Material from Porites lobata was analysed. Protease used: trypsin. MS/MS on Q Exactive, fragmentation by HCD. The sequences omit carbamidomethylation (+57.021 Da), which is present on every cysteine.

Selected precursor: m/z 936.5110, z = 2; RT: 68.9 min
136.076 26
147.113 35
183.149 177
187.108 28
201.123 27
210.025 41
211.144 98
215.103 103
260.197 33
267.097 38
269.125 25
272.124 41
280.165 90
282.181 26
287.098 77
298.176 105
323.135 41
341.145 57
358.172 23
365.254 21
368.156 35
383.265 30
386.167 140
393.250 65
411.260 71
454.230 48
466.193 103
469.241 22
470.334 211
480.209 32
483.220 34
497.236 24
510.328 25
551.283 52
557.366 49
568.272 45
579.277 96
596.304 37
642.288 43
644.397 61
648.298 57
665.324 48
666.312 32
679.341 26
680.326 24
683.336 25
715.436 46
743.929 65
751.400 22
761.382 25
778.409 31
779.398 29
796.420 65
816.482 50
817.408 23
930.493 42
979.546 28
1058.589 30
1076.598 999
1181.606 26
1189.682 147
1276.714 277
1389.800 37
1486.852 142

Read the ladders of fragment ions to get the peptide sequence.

The precursor appears at m/z 936.5110 with charge 2+; its neutral mass is 1871.007 Da.

y series, reading in from the C-terminus, initial value water plus a proton (19.018):
y1 147.113: +128.095 = K
y2 260.197: +113.084 = L/I
y4 470.334: +210.137 = perhaps L/I + P (order unknown)
y5 557.366: +87.032 = S
y6 644.397: +87.031 = S
y7 715.436: +71.039 = A
y8 816.482: +101.046 = T
y9 979.546: +163.064 = Y
y10 1076.598: +97.052 = P
y11 1189.682: +113.084 = L/I
y12 1276.714: +87.032 = S
y13 1389.800: +113.086 = L/I
y14 1486.852: +97.052 = P
Subtracting the last y ion from MH+: 385.16 = residues not identified by this step

Reading from the N-terminal end, the b series starts at a proton (1.007):
b2 215.103: +214.096 = perhaps D + V (order unknown)
b3 272.124: +57.021 = G
b4 386.167: +114.043 = N
b5 483.220: +97.053 = P
b6 596.304: +113.084 = L/I
b7 683.336: +87.032 = S
b8 796.420: +113.084 = L/I

Reading, N- to C-terminus: <gap 214.096>GNPLSLPYTASS<gap 210.137>LK (unresolved stretches are given as masses). Each L may be isoleucine.

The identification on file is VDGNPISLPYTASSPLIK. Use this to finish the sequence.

VD weighs 214.095, for the gap of 214.096.
PL weighs 210.137, for the gap of 210.137.
Peptide mass: 1871.004 Da (calculated).

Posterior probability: 0.99
Fragment ions: 1076.60: y10, 1276.71: y12, 470.33: y4, 183.15: internal PI-28, 1189.68: y11, 1486.85: y14, 386.17: b4, 298.18: internal PIS, 215.10: b2, 466.19: b5-17, 211.14: internal PI, 579.28: b6-17, 280.17: internal PIS-18, 287.10: internal DGN, 411.26: internal PISL, 743.93: y14(2+), 796.42: b8, 644.40: y6, 816.48: y8, 557.37: y5, 665.32: b7-18, 715.44: y7, 272.12: b3, 596.30: b6, 1389.80: y13, 368.16: b4-18, 147.11: y1, 483.22: b5, 260.20: y2, 666.31: b7-17, 778.41: b8-18, 1058.59: y10-18, 779.40: b8-17, 187.11: a2, 979.55: y9, 201.12: internal IS, 136.08: immonium Y, 269.13: internal GNP, 683.34: b7, 358.17: a4